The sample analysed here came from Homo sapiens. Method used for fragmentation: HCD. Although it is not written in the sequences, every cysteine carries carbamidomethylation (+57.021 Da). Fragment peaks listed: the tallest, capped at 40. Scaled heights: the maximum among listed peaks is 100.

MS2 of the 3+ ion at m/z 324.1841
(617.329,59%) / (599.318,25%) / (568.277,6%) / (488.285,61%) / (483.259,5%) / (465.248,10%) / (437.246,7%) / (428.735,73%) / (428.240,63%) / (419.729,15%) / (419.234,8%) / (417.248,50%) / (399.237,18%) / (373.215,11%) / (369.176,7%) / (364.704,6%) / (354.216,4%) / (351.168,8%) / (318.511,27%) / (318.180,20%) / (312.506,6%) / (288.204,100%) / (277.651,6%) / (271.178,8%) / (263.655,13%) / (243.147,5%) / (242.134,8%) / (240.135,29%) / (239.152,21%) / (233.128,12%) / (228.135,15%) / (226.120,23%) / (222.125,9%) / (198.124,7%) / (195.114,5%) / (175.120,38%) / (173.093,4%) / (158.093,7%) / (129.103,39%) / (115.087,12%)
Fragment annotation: 175.120 = y1, 288.204 = y2, 417.248 = y3, 488.285 = y4, 617.329 = y5, 373.215 = y6++, 437.246 = y7++, 226.120 = b2, 354.216 = b3, 483.259 = b4, 242.134 = b4++, 277.651 = b5++, 158.093 = y1-NH3, 271.178 = y2-NH3, 399.237 = y3-H2O, 599.318 = y5-H2O, 364.704 = y6-NH3++, 428.240 = y7-H2O++, 428.735 = y7-NH3++, 465.248 = b4-H2O, 233.128 = b4-H2O++, 198.124 = a2, 318.180 = p-H2O+++, 318.511 = p-NH3+++
Assignment: PQKEAELR
ID confidence: 99%
Close rivals: nothing close
Modifications: none | Theoretical neutral mass: 969.5243 Da | Mass error: +6.3 ppm | Source protein: Calponin-2 (CNN2, Q99439) | Residues: 28-35 | Taxon: Homo sapiens | Neutral mass: 969.530 Da